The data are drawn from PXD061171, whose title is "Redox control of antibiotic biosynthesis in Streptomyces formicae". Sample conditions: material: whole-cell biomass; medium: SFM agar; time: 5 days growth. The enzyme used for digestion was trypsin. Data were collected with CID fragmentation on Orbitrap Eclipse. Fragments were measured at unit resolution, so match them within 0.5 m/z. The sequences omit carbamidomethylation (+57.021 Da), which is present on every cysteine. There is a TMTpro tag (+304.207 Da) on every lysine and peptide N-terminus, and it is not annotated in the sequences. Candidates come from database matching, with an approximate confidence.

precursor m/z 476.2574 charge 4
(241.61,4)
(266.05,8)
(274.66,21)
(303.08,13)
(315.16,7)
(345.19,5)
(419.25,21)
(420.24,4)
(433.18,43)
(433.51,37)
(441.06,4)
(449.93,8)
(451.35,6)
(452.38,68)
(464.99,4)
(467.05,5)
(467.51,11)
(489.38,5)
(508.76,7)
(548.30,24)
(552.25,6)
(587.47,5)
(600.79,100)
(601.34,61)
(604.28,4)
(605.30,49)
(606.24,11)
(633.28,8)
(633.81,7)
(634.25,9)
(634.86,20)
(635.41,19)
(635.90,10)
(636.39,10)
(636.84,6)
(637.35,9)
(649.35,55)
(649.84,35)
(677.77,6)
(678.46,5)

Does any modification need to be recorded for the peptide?
Nope.

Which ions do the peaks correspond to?
y3	345.19
b1	419.25
b1 isotope	420.24
y11+++	433.18
y12+++	452.38
y8++	508.76
b2	548.30
y9++	552.25
y10++	600.79
b3	605.30
b3 isotope	606.24
y11++	649.35
y12++	677.77

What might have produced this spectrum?
- NEGPPSHLHFHVAR: 0.99

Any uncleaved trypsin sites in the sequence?
No, none.

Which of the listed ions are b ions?
b1, b2 and b3.